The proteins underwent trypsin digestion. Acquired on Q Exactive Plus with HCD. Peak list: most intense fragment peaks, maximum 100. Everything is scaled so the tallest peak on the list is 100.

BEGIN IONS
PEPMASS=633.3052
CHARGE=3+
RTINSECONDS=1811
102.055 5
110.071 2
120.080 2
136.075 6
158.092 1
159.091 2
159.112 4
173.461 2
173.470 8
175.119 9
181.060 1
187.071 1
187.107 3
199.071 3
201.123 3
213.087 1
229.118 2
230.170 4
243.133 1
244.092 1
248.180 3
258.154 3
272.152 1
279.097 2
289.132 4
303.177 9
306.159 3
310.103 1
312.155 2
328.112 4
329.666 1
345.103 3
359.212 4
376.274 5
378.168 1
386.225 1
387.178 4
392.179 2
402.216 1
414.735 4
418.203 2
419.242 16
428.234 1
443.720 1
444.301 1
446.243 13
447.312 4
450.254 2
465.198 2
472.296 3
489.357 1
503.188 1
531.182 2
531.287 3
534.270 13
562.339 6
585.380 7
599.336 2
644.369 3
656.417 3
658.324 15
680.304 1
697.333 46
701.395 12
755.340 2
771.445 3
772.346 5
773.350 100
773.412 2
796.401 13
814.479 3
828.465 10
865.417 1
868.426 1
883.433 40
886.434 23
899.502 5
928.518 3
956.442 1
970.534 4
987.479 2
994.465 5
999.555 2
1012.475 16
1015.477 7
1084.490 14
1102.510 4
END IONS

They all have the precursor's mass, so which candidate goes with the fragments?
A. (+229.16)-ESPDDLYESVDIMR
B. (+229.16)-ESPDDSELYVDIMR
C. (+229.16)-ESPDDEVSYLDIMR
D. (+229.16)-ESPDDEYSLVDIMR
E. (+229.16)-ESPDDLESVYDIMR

(+229.16)-ESPDDLESVYDIMR, option E. Ion types: b and y; matched: 10 for A, 10 for B, 8 for C, 8 for D and 15 for E.

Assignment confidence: 99%
Ion assignments: 102.055 = E immonium, 136.075 = Y immonium, 158.092 = y1-NH3, 159.112 = int. SV-CO, 175.119 = y1, 187.107 = int. SV, 201.123 = int. DL-CO, 213.087 = int. PD, 229.118 = int. DL, 230.170 = intact tag, 243.133 = int. LE, 279.097 = int. YD, 289.132 = y2-NH3, 306.159 = y2, 328.112 = int. PDD, 359.212 = b1, 378.168 = int. VYD, 392.179 = int. YDI, 402.216 = y3-NH3, 419.242 = y3, 428.234 = b2-H2O, 446.243 = b2, 465.198 = int. SVYD, 534.270 = y4, 658.324 = b4, 680.304 = y5-NH3, 697.333 = y5, 755.340 = b5-H2O, 773.350 = b5, 796.401 = y6, 865.417 = y7-H2O, 868.426 = b6-H2O, 883.433 = y7, 886.434 = b6, 987.479 = a7, 994.465 = y8-H2O, 1012.475 = y8, 1015.477 = b7, 1084.490 = b8-H2O, 1102.510 = b8